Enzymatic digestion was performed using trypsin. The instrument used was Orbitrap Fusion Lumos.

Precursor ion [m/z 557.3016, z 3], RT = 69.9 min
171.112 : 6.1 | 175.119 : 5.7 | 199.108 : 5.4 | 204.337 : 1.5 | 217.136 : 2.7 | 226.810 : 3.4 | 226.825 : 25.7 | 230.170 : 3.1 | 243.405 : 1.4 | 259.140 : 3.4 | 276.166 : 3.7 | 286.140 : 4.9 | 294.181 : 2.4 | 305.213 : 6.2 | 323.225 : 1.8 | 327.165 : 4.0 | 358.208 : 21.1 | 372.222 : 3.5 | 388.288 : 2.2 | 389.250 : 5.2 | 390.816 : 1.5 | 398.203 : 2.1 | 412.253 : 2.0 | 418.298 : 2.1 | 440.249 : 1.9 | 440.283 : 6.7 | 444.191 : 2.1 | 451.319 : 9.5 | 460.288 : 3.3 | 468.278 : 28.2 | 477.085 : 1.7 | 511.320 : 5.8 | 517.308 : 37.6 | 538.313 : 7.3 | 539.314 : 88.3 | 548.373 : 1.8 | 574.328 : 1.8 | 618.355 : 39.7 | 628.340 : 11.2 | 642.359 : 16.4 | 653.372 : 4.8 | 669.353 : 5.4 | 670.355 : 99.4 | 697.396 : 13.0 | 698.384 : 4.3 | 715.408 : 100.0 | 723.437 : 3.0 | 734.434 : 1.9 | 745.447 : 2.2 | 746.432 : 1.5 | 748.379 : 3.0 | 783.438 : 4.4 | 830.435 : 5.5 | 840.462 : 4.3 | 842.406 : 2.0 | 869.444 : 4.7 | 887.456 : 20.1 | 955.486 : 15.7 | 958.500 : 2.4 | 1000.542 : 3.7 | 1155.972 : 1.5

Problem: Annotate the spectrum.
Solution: 715.408 y7; 670.355 b3; 539.314 b2; 618.355 y6; 517.308 y5; 468.278 b1; 358.208 y7++; 887.456 y9; 642.359 a3; 955.486 b6; 697.396 y7-H2O; 440.283 a1; 305.213 intact tag; 171.112 int. IG; 511.320 a2; 175.119 y1; 830.435 y8; 199.108 int. PT; 389.250 y3; 286.140 int. IGD; 869.444 y9-H2O; 783.438 b4; 840.462 b5; 698.384 y7-NH3; 327.165 int. PTGA; 1000.542 y10; 276.166 y2; 372.222 y3-NH3; 259.140 y2-NH3; 460.288 y4; 440.249 int. PTGAL

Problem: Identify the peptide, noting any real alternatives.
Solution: [TMTpro]-YAMIGDPTGALTR
Posterior probability: 0.99
Other contenders: none in contention